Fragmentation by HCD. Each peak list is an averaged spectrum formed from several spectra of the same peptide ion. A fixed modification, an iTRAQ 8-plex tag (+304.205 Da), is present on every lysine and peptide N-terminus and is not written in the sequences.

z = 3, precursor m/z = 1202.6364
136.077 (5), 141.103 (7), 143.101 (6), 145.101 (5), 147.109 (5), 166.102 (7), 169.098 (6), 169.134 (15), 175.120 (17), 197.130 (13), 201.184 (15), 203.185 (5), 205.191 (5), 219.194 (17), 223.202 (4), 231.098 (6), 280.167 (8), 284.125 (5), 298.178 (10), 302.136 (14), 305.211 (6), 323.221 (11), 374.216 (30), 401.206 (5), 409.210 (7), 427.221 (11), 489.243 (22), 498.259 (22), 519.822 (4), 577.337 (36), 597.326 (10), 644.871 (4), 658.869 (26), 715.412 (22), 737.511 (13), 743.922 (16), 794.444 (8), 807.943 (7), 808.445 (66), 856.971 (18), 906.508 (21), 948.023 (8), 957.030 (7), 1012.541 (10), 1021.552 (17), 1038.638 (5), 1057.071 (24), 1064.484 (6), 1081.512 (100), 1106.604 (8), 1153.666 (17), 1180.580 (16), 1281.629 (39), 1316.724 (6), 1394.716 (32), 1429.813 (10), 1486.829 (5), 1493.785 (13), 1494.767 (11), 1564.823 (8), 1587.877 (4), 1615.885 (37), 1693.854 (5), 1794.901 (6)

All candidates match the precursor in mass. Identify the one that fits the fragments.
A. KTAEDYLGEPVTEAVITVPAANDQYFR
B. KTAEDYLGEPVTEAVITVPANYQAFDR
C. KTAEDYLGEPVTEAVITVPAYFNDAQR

KTAEDYLGEPVTEAVITVPAYFNDAQR, option C. b and y ions with a match: 28 for A, 28 for B and 30 for C.

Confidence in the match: very strong
Ion assignments:
mz,ion
175.120,y(1)
374.216,y(3)
489.243,y(4)
1081.512,y(9)
1180.580,y(10)
1281.629,y(11)
1394.716,y(12)
1493.785,y(13)
1564.823,y(14)
1693.854,y(15)
1794.901,y(16)
737.511,b(1)
1038.638,b(4)
519.822,b(4)++
1153.666,b(5)
577.337,b(5)++
1316.724,b(6)
658.869,b(6)++
1429.813,b(7)
715.412,b(7)++
1486.829,b(8)
743.922,b(8)++
1615.885,b(9)
808.445,b(9)++
856.971,b(10)++
906.508,b(11)++
957.030,b(12)++
1021.552,b(13)++
1057.071,b(14)++
1106.604,b(15)++
1064.484,y(9)-NH3
948.023,b(12)-H2O++
1012.541,b(13)-H2O++
1587.877,a(9)
141.103,int. PA-CO
169.098,int. PA
169.134,int. PV-CO
197.130,int. PV
231.098,int. TE
280.167,int. PVT-H2O
284.125,int. GEP
298.178,int. PVT
302.136,int. TAE
401.206,int. VTEA
427.221,int. EPVT
498.259,int. PVTEA
597.326,int. PVTEAV
136.077,immonium Y
305.211,cleaved tag
1494.767,y(13) isotope